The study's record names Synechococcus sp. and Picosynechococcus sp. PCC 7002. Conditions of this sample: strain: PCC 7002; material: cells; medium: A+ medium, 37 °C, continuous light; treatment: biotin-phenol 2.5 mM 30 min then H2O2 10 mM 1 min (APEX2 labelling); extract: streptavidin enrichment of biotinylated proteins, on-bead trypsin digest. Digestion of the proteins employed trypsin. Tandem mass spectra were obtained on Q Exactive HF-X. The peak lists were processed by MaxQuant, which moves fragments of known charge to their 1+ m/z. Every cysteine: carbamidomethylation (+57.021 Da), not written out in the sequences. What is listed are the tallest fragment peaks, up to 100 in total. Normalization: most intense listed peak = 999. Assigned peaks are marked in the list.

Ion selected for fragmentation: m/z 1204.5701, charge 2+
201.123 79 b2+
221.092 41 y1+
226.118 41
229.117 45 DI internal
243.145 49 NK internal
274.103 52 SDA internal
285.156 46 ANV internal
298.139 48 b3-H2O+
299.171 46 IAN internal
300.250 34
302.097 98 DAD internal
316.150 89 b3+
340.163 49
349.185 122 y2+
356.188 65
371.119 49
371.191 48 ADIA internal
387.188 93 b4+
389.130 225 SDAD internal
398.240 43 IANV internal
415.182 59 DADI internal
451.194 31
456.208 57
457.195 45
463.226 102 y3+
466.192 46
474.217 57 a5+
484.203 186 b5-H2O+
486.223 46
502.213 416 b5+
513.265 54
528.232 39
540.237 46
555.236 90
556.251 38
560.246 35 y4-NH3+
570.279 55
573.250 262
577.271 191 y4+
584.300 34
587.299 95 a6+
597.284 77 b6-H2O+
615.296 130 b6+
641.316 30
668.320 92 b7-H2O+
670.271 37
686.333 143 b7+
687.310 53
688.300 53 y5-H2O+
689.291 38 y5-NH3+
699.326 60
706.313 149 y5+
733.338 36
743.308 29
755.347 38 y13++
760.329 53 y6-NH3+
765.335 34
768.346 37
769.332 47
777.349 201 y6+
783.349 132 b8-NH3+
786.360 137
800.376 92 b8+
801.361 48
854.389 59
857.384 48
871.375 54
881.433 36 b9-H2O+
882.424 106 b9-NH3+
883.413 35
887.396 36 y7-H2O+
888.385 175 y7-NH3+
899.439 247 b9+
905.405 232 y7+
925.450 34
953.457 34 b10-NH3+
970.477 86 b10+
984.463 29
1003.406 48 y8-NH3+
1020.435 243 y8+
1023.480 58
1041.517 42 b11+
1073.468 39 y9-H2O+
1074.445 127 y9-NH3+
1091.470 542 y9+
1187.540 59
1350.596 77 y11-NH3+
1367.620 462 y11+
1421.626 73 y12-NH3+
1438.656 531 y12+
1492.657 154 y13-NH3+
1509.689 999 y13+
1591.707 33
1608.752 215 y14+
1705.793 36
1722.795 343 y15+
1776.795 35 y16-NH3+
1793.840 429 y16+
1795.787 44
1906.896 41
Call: LSDADIANVAAYIADQAENNKW(+15.99)
Match confidence: fairly high
Calculated monoisotopic mass: 2407.1292 Da
Explained intensity: 80%
Bond coverage: 19 of 21
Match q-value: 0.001
Protein: Cytochrome c6 (petJ, O30881)
Residues: 96-117
Neutral mass: 2407.126 Da
Order taken from the database: L1-S2, Y12-I13